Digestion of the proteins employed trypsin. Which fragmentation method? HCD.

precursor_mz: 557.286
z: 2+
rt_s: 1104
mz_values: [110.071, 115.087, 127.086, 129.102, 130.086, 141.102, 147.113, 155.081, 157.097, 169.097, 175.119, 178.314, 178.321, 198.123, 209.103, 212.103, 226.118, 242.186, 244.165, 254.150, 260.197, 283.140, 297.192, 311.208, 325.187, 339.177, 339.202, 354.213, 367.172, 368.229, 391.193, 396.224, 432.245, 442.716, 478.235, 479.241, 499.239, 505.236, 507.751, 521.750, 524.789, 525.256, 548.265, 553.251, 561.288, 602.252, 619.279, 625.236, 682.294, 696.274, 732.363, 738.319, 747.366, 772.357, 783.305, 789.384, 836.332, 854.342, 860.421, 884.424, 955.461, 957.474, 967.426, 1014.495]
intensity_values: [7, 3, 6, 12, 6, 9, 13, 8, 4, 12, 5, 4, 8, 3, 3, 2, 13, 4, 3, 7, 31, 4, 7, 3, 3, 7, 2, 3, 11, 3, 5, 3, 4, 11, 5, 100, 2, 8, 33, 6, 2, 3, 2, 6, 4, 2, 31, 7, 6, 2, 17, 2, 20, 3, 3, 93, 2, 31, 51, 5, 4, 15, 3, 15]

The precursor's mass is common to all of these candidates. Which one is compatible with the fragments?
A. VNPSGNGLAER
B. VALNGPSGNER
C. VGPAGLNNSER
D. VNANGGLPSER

Answer: C

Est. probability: 0.99
Fragment assignments:
* 127.086 = internal GP-CO
* 129.102 = a2
* 141.102 = internal PA-CO
* 155.081 = internal GP
* 157.097 = b2
* 169.097 = internal PA
* 175.119 = y1
* 226.118 = internal GPA
* 254.150 = b3
* 283.140 = internal GPAG
* 297.192 = a4
* 325.187 = b4
* 339.202 = internal PAGL
* 391.193 = y3
* 479.241 = y9^2
* 499.239 = y10-NH3^2
* 505.236 = y4
* 507.751 = y10^2
* 602.252 = y5-NH3
* 619.279 = y5
* 732.363 = y6
* 772.357 = y7-NH3
* 789.384 = y7
* 860.421 = y8
* 957.474 = y9
* 1014.495 = y10
Likely also present: ASAHWEGDLK/2 at m/z 557.27, with y1 147.113, y2 260.197, b4 367.172, y4 432.245, b5 553.251, y5 561.288, b6 682.294, y6 747.366, b8 854.342, y7 884.424, y8 955.461, b9 967.426